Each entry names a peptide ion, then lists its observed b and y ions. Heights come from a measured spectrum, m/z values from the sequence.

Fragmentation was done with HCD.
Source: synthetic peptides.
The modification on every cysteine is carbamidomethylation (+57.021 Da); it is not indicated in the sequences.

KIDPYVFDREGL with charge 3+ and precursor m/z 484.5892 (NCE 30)
132.102;60 = y1
189.123;20 = y2
242.186;10 = b2
357.213;130 = b3
368.685;140 = y6^2
418.219;20 = y7^2
454.266;200 = b4
474.267;110 = y4
589.294;370 = y5
617.329;649 = b5
660.833;30 = b11^2
716.398;180 = b6
736.362;999 = y6
835.431;160 = y7

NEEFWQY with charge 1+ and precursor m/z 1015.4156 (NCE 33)
182.081;40 = y1
244.093;869 = b2
310.140;130 = y2
373.135;999 = b3
496.219;50 = y3
520.204;260 = b4
706.283;110 = b5
834.342;50 = b6

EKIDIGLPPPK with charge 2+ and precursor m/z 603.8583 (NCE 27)
147.113;20 = y1
244.166;140 = y2
258.145;100 = b2
341.218;270 = y3
371.229;240 = b3
433.753;30 = b8^2
438.271;999 = y4
486.256;80 = b4
539.337;210 = y10^2
551.355;40 = y5
599.340;60 = b5
608.377;350 = y6
656.361;30 = b6
721.461;160 = y7
769.445;150 = b7
836.488;420 = y8
866.498;30 = b8
949.572;500 = y9
963.551;60 = b9

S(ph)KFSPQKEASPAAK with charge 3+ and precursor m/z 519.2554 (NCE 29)
147.113;120 = y1
218.150;60 = y2
289.187;20 = y3
386.240;150 = y4
401.227;120 = y8^2
443.169;10 = b3
465.256;10 = y9^2
473.272;130 = y5
506.729;10 = b8^2
513.783;420 = y10^2
530.201;40 = b4
544.309;290 = y6
557.299;430 = y11^2
630.833;999 = y12^2
669.808;20 = b12^2
673.352;470 = y7
694.880;20 = y13^2
755.312;20 = b6
801.446;190 = y8
929.505;10 = y9
1026.558;20 = y10

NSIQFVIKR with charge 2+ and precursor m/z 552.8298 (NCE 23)
175.119;170 = y1
202.082;340 = b2
303.214;120 = y2
315.166;430 = b3
395.750;110 = y6^2
416.298;200 = y3
443.225;120 = b4
452.292;629 = y7^2
495.808;410 = y8^2
515.366;240 = y4
590.293;70 = b5
662.435;569 = y5
689.362;80 = b6
790.493;999 = y6
802.446;40 = b7
903.577;210 = y7
990.609;20 = y8

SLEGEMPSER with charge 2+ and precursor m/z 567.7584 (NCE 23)
175.119;90 = y1
201.123;679 = b2
310.147;30 = y5^2
330.166;240 = b3
387.187;50 = b4
391.194;50 = y3
467.700;260 = y8^2
488.246;859 = y4
516.230;120 = b5
524.242;70 = y9^2
619.287;470 = y5
647.271;80 = b6
748.329;150 = y6
805.351;839 = y7
934.393;999 = y8

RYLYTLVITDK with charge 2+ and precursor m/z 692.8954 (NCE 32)
147.113;370 = y1
262.140;450 = y2
349.187;20 = b5^2
363.187;679 = y3
405.729;60 = b6^2
433.256;30 = b3
455.263;70 = b7^2
476.271;290 = y4
562.329;50 = b9^2
575.340;80 = y5
596.319;40 = b4
688.424;30 = y6
697.367;290 = b5
789.472;20 = y7
810.451;649 = b6
909.519;999 = b7
952.535;20 = y8
1022.603;470 = b8
1123.651;130 = b9
1228.682;30 = y10
1238.678;290 = b10

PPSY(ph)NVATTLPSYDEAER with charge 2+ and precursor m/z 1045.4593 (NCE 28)
175.119;120 = y1
282.145;20 = b3
375.199;80 = y3
504.241;200 = y4
525.174;60 = b4
619.268;20 = y5
639.217;90 = b5
738.286;190 = b6
782.332;30 = y6
809.323;170 = b7
869.364;30 = y7
910.371;50 = b8
948.407;20 = y16^2
966.416;999 = y8
996.933;300 = y17^2
1011.418;50 = b9
1079.500;220 = y9
1124.502;210 = b10
1180.548;200 = y10
1281.596;230 = y11
1352.633;330 = y12
1565.744;60 = y14
1586.677;80 = b14
1915.800;20 = b17

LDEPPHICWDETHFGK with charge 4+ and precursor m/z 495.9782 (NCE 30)
147.113;50 = y1
204.134;100 = y2
229.118;310 = b2
244.634;40 = y4^2
295.158;70 = y5^2
351.203;200 = y3
358.161;30 = b3
359.680;40 = y6^2
417.193;30 = y7^2
477.215;90 = y11^3
488.262;110 = y4
509.566;140 = y12^3
510.233;70 = y8^2
541.917;609 = y13^3
589.309;130 = y5
623.274;60 = y15^3
646.790;30 = y10^2
689.325;20 = b6
696.798;10 = b11^2
715.320;240 = y11^2
718.352;160 = y6
763.846;370 = y12^2
812.372;999 = y13^2
833.379;190 = y7
889.386;10 = b14^2
1019.458;100 = y8
1179.489;70 = y9
1292.573;40 = y10

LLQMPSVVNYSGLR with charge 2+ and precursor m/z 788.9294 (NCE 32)
175.119;20 = y1
227.175;110 = b2
355.234;360 = b3
432.257;20 = y4
486.274;20 = b4
546.296;110 = y10^2
595.320;20 = y5
611.816;20 = y11^2
709.363;70 = y6
808.431;100 = y7
907.500;30 = y8
994.532;70 = y9
1091.584;999 = y10
1222.625;190 = y11
1350.683;50 = y12

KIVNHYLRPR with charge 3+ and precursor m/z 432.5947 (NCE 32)
175.119;40 = y1
272.172;70 = y2
352.714;10 = y5^2
421.243;170 = y6^2
428.273;20 = y3
478.265;230 = y7^2
527.799;999 = y8^2
541.357;40 = y4
584.341;849 = y9^2
704.420;60 = y5
841.479;20 = y6
955.522;10 = y7

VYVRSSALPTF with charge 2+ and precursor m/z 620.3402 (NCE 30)
166.086;60 = y1
263.139;20 = b2
267.134;100 = y2
364.187;450 = y3
438.751;20 = b8^2
477.271;20 = y4
487.277;30 = b9^2
518.309;10 = b4
537.801;10 = b10^2
692.373;10 = b6
763.410;140 = b7
876.494;999 = b8
977.541;30 = y9
1074.594;50 = b10

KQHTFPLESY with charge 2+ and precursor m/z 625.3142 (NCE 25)
182.081;500 = y1
269.113;999 = y2
370.198;111 = b6^2
394.220;166 = b3
398.156;111 = y3
426.740;222 = b7^2
491.261;999 = b8^2
495.267;166 = b4
534.777;943 = b9^2
608.293;777 = y5
642.336;721 = b5
755.361;166 = y6
852.473;278 = b7
981.515;444 = b8
993.468;55 = y8
1068.547;111 = b9

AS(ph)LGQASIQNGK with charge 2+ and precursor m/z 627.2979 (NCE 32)
147.113;110 = y1
204.134;150 = y2
239.043;30 = b2
318.177;360 = y3
423.227;40 = y8^2
446.236;330 = y4
451.738;30 = y9^2
559.320;290 = y5
646.352;739 = y6
717.389;999 = y7
845.448;170 = y8
902.469;709 = y9
1015.553;50 = y10